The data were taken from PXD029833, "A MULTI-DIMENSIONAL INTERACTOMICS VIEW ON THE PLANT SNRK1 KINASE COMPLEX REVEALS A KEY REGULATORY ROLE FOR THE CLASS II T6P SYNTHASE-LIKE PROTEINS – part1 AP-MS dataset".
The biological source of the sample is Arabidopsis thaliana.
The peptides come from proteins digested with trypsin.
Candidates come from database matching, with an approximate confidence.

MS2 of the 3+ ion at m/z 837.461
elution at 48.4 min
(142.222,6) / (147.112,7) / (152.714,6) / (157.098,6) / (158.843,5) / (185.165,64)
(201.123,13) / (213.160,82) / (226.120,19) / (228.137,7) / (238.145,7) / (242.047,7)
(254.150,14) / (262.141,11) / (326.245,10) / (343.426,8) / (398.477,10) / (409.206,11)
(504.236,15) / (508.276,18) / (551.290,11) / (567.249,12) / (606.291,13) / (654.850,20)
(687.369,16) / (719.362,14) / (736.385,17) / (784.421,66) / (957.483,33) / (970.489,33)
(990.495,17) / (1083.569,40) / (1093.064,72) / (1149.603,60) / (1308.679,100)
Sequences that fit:
#1 LVIGTLSQDKFPQISFDLVFDK	very high
Mods: none
Theoretical neutral mass: 2509.3468 Da
Bond coverage: 11 of 21
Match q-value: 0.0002
Annotation:
(142.222,6) none / (147.112,7) y1 / (152.714,6) none / (157.098,6) none / (158.843,5) none / (185.165,64) a2
(201.123,13) internal LS / (213.160,82) b2 / (226.120,19) internal PQ / (228.137,7) none / (238.145,7) none / (242.047,7) none
(254.150,14) none / (262.141,11) y2 / (326.245,10) b3 / (343.426,8) none / (398.477,10) none / (409.206,11) y3
(504.236,15) none / (508.276,18) y4 / (551.290,11) none / (567.249,12) none / (606.291,13) none / (654.850,20) y11(2+)
(687.369,16) none / (719.362,14) y6-NH3 / (736.385,17) y6 / (784.421,66) none / (957.483,33) y16(2+) / (970.489,33) y8
(990.495,17) none / (1083.569,40) y9 / (1093.064,72) y19(2+) / (1149.603,60) y20(2+) / (1308.679,100) y11